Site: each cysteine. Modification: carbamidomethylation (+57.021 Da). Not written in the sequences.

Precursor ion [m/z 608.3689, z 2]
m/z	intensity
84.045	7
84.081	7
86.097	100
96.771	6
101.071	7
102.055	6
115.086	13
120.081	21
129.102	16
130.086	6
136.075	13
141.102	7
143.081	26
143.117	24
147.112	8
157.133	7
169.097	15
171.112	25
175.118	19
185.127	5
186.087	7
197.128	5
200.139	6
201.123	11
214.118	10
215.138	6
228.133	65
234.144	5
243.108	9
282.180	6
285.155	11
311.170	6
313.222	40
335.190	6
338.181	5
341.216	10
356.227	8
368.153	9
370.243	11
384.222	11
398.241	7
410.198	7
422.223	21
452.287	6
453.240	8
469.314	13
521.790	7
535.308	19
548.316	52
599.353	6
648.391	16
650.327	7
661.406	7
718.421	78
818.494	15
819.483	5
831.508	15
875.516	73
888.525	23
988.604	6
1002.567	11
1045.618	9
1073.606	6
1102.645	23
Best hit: LGGLGVAIISTSK, 99%
Mods: none
Backbone bonds with an ion: 11 of 12
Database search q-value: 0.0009
Measured neutral mass: 1214.723 Da
Cleavage: one end was not made by the enzyme
Residues the ladder does not order: V6-A7
Fragment annotation: 84.081 = immonium K-17; 86.097 = immonium L/I; 129.102 = y1-18; 130.086 = y1-17; 143.117 = a2; 147.112 = y1; 157.133 = int. AI-28; 171.112 = b2; 185.127 = int. AI; 200.139 = a3; 201.123 = int. IS; 228.133 = b3; 234.144 = y2; 285.155 = int. GGLG; 313.222 = a4; 335.190 = y3; 341.216 = b4; 370.243 = a5; 398.241 = b5; 422.223 = y4; 535.308 = y5; 648.391 = y6; 818.494 = y8; 875.516 = y9; 988.604 = y10; 1045.618 = y11; 1102.645 = y12

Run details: Peptides were generated by digestion with trypsin. Instrument = Q Exactive; fragmentation = HCD.